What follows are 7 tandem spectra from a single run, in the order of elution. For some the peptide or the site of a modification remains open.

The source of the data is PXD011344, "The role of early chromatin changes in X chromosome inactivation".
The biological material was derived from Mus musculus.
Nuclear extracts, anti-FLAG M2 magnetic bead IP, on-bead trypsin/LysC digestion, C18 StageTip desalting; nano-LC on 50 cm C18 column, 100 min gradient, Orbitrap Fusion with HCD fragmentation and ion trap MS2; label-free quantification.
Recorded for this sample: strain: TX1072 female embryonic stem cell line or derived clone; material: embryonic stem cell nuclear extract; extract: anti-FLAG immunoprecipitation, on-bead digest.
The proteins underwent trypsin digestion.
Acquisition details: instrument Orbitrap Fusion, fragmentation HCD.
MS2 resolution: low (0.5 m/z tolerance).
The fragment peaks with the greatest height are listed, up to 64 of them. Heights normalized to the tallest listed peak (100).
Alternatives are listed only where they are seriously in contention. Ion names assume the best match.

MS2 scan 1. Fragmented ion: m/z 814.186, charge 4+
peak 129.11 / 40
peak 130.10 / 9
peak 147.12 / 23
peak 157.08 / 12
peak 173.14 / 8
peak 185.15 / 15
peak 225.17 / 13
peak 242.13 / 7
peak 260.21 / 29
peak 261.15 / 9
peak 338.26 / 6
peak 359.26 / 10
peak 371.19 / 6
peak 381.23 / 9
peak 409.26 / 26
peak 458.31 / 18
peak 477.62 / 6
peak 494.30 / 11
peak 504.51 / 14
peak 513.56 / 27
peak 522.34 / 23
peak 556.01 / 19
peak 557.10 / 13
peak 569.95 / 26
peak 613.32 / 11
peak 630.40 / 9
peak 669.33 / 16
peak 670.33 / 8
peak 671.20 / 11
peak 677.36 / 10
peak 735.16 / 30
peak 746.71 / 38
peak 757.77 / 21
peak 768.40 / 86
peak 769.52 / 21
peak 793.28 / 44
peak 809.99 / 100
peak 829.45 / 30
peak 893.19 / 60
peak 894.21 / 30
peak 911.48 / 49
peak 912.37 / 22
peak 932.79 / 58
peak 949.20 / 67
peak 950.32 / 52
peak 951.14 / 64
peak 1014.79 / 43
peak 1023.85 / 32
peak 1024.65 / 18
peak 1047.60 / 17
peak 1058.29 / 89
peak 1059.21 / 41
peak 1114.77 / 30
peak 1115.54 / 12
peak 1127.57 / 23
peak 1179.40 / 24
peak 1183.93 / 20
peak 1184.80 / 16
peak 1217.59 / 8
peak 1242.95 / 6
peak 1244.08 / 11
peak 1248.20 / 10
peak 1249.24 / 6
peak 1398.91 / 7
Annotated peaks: p-H2O(4+) (809.99), y20(2+) (1058.29), b7 (768.40), y26(3+) (949.20), y18(2+) (951.14), y17(2+) (893.19), b26(3+) (932.79), y25(3+) (911.48), y15(2+) (793.28), y19(2+) (1014.79), y1-H2O (129.11), y28(3+) (1023.85), y21(2+) (1114.77), y23(3+) (829.45), b13(2+) (735.16), y2 (260.21), b9(2+) (513.56), b4 (409.26), b10(2+) (569.95), b5 (522.34), y1 (147.12), b21(2+) (1127.57), b7+i (769.52), y4 (458.31), y29(3+) (1047.60), b6 (669.33), b2 (185.15), a2 (157.08), y23(2+) (1244.08), a5 (494.30), b11(2+) or y6-NH3 (613.32), b12(2+) or y19(3+) (677.36), b23(2+) (1248.20), y3 (359.26), a4 (381.23), y6 (630.40), b6+i (670.33), y2-H2O (242.13), b26(2+) (1398.91), y7-H2O(2+) (371.19)
Putative peptide: LASHIFVKEISQDSLAARDGN[Deamidated]IQEGDVVLK
Assignment confidence: possible
Alternative assignments: LASHIFVKEISQDSLAARDGNIQEGDVVLK via the M+1 peak [unlikely]; LASHIFVKEISQDSLAARDGNIQ[Deamidated]EGDVVLK [unlikely]

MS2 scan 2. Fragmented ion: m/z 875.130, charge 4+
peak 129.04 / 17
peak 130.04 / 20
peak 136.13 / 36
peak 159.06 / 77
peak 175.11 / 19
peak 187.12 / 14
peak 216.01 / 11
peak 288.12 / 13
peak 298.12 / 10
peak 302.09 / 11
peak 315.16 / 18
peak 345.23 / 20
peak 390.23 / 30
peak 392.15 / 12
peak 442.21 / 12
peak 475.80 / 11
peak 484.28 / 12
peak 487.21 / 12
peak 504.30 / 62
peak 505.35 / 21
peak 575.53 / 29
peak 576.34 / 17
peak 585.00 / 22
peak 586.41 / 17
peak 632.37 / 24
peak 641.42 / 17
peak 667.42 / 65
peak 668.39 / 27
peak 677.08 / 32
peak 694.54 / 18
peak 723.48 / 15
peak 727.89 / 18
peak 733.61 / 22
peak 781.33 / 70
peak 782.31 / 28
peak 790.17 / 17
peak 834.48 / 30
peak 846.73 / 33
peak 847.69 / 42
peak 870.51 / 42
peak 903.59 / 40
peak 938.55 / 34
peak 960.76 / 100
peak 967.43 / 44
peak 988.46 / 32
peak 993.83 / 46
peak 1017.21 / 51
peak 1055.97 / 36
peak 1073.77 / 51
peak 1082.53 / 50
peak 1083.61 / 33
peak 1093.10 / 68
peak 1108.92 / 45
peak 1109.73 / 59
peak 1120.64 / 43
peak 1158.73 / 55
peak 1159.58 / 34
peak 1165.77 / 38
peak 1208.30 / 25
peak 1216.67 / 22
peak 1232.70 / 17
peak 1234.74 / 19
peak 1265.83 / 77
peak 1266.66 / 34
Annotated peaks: b24(2+) (1265.83), imm(W) (159.06), y7 (781.33), b21(2+) (1093.10), y6 (667.42), y5 (504.30), b22(2+) (1158.73), y9 (1082.53), y27(3+) (993.83), y8 (967.43), p-H2O(4+) (870.51), imm(Y) (136.13), y9+i (1083.61), y4 (390.23), y7+i (782.31), y6+i (668.39), b23(2+) (1208.30), y5+i (505.35), y1 (175.11), b4-H2O or y3-H2O (315.16), y5-NH3 (487.21), y8(2+) (484.28)
Putative peptide: GSSTWFLNHSNSGGGWHSNNGMVDWNYNGTGR via the M+1 peak
Assignment confidence: likely
Alternative assignments: GSSTWFLNHSNSGGGWHSNN[Deamidated]GMVDWNYNGTGR [unlikely]
The extra dalton could be deamidation or an isotope peak.

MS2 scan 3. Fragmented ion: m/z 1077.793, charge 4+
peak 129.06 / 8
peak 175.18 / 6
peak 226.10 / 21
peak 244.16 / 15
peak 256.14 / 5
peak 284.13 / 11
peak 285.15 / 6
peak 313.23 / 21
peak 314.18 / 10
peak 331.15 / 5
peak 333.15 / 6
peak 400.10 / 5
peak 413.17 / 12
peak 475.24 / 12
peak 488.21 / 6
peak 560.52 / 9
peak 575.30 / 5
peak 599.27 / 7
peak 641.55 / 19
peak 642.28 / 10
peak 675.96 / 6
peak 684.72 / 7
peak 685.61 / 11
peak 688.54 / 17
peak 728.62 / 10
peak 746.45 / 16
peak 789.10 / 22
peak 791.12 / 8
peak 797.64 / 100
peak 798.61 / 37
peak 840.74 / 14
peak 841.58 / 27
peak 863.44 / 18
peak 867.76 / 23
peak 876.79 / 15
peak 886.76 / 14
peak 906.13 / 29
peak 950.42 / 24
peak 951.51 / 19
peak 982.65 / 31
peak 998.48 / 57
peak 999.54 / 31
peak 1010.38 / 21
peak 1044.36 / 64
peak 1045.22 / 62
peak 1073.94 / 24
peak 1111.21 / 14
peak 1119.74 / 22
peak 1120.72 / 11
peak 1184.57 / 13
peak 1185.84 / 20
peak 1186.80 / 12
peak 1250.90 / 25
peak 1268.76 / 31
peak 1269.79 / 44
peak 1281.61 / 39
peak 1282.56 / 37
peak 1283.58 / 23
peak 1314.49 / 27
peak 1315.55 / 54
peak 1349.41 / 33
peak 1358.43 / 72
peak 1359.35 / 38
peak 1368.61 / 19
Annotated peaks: y16(2+) (797.64), b18(2+) (1044.36), b22-H2O(2+) (1269.79), y13 (1281.61), y13+i (1282.56), y25(2+) (1268.76), b23(2+) (1314.49), y10 (950.42), b9 (1119.74), y2-H2O (226.10), y3-H2O (313.23), b20(2+) (1185.84), y13(2+) (641.55), y14 (1368.61), y9 (863.44), b11(2+) (688.54), b6 (746.45), b23(3+) or y18(2+) (876.79), y2 (244.16), b15(2+) (886.76), y22(2+) (1111.21), y12 (1184.57), y5 (475.24), b9+i (1120.72), b9(2+) (560.52), y1-H2O (129.06), b20(3+) (791.12), y14(2+) (684.72), y3 (331.15), b3-NH3 (400.10)
Putative peptide: FIREVTPYIKKPSLVSDLPWEGASPQSPSFSGSEDSGSPK via the M+1 peak
Assignment confidence: probable

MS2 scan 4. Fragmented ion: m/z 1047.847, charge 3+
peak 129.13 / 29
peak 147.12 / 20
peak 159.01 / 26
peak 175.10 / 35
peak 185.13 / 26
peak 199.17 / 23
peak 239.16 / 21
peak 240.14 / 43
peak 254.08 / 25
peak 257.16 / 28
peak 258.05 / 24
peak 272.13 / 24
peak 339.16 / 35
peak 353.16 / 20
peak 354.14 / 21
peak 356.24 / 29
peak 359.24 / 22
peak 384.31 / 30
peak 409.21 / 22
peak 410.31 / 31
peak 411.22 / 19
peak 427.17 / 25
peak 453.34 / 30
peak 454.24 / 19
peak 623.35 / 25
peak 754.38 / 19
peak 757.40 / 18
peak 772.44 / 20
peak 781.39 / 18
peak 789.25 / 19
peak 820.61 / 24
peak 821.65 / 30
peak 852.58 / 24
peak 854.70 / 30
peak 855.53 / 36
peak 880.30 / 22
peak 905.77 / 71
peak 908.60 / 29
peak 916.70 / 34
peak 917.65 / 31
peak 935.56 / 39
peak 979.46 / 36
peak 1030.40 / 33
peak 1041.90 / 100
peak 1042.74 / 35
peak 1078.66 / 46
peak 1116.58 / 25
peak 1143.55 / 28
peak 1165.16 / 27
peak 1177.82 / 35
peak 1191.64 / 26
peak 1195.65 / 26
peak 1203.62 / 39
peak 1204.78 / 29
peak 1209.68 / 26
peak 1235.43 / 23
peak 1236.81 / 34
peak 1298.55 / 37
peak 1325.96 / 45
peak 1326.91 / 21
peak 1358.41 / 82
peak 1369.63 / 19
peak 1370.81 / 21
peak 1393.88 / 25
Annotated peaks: b2-NH3 (240.14), y10 (1298.55), y20(2+) (1177.82), y1 (175.10), b3-NH3 (339.16), b9 (1030.40), b3 (356.24), b2 (257.16), b4 (427.17), y2-H2O (254.08), b15-H2O(2+) (820.61), y2 (272.13), y21(2+) (1235.43), y3 (359.24), b4-H2O (409.21), b2-H2O (239.16), y11 (1369.63)
Putative peptide: QQVAPM[Oxidation]DDETGKELVLALYDYQEKSPR via the M+2 peak
Assignment confidence: probable

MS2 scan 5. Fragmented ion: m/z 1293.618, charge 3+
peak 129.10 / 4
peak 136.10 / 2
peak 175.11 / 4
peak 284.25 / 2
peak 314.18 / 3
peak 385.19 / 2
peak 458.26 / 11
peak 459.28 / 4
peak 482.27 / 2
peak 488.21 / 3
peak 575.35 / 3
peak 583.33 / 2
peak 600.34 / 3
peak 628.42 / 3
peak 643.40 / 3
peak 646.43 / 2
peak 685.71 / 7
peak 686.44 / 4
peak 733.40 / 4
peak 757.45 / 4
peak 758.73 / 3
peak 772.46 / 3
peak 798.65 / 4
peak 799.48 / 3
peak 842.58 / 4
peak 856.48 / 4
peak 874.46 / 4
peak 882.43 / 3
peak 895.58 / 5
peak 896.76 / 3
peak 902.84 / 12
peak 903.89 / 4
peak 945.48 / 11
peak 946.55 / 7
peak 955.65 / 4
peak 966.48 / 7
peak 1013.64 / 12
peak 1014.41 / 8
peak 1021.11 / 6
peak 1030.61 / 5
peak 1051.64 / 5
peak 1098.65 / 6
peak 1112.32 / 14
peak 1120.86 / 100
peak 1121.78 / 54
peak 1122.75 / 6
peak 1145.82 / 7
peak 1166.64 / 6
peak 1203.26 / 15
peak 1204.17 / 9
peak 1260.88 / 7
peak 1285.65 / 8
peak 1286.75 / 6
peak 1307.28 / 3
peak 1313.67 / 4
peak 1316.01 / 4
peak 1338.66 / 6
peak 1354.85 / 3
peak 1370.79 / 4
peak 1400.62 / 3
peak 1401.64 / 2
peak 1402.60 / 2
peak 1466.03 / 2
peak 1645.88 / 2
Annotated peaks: y10-NH3 (1013.64), y9-H2O(2+) (458.26), b10 (945.48), a14 (1285.65), b10+i (946.55), y10 (1030.61), y13 (1370.79), b20(2+) (955.65), b14 (1313.67), b9 (874.46), y16(2+) (842.58), y1 (175.11), b9-H2O (856.48), y7 (733.40), b15 (1400.62), y4 (488.21), y5 (575.35), b15+i (1401.64), y6 (646.43), a3 (284.25)
Putative peptide: HSSFADTGAAPSALSPESPVLATSPEPWGPSLSASPESR via the M+1 peak
Assignment confidence: probable

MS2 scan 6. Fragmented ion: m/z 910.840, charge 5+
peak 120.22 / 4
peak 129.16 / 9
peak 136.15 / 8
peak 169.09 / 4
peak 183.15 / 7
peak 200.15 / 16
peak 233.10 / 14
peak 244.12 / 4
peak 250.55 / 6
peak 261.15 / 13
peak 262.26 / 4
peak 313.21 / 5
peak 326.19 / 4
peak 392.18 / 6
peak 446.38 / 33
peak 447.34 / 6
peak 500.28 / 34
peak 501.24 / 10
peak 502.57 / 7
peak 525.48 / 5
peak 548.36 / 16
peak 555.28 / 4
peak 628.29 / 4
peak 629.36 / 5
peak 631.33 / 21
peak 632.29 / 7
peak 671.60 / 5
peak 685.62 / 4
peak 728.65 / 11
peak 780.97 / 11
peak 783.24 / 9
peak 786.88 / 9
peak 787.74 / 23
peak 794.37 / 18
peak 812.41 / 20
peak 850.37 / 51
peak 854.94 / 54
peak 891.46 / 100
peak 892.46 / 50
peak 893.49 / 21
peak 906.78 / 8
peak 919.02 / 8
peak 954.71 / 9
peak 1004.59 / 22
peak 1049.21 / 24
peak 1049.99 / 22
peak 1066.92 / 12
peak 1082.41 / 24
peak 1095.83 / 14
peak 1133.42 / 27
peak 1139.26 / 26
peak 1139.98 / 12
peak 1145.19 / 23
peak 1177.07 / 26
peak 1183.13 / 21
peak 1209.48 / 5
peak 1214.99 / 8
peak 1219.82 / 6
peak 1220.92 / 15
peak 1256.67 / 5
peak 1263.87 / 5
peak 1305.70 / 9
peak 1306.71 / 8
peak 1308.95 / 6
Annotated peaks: y7 (891.46), y7+i (892.46), y4 (500.28), y7(2+) (446.38), b30(3+) (1145.19), y8 (1004.59), y5 (631.33), b31(3+) (1183.13), y6 (794.37), b2 (200.15), b32(3+) (1220.92), y4+i (501.24), y11 (1305.70), y11+i (1306.71), imm(Y) (136.15), y5+i (632.29), b2-NH3 (183.15), b3 (313.21), imm(F) (120.22)
Putative peptide: AQLDN[Deamidated]KTDSTGTHSLYTTYKDFELMFHVSTLLPYMPNNR
Assignment confidence: possible
Alternative assignments: AQLDNKTDSTGTHSLYTTYKDFELMFHVSTLLPYMPNNR via the M+1 peak [unlikely]
The extra dalton could be deamidation or an isotope peak.

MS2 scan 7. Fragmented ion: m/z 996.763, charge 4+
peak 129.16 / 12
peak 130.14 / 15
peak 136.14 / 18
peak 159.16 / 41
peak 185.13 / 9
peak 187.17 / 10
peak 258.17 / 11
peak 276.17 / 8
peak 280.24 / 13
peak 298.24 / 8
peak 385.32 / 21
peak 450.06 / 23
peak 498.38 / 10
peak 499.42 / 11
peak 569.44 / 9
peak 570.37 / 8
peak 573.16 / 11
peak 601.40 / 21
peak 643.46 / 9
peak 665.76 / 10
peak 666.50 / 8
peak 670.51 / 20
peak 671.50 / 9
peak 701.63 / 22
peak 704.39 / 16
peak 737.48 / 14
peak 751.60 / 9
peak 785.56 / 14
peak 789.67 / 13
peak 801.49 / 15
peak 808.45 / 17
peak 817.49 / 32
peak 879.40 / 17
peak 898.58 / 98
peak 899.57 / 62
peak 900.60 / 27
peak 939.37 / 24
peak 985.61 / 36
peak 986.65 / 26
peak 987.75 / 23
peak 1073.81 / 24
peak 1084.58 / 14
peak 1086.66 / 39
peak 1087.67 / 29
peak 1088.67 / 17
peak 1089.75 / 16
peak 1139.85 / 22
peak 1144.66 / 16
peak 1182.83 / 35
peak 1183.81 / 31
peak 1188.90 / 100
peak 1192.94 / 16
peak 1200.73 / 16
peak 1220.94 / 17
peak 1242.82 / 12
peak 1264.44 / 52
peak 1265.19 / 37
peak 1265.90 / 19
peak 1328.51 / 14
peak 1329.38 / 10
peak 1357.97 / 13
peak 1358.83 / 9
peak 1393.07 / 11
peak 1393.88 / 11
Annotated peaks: y8 (898.58), y8+i (899.57), b23(2+) (1264.44), imm(W) (159.16), y10 (1086.66), y9 (985.61), b22(2+) (1182.83), y10+i (1087.67), y9+i (986.65), y8(2+) (450.06), b14(2+) (701.63), y3 (385.32), b7 (601.40), y6 (670.51), imm(Y) (136.14), b9-H2O (808.45), b12 (1144.66), y7 (801.49), b25(2+) (1393.07), b11(2+) (499.42), y4 (498.38), y5 (569.44), y6+i (671.50), y5-H2O(2+) (276.17)
Putative peptide: KGGVTSAPQNGFWAVSLWYGKEYWALTSPMTALPLR via the M+1 peak
Assignment confidence: likely
Alternative assignments: KGGVTSAPQN[Deamidated]GFWAVSLWYGKEYWALTSPMTALPLR [unlikely]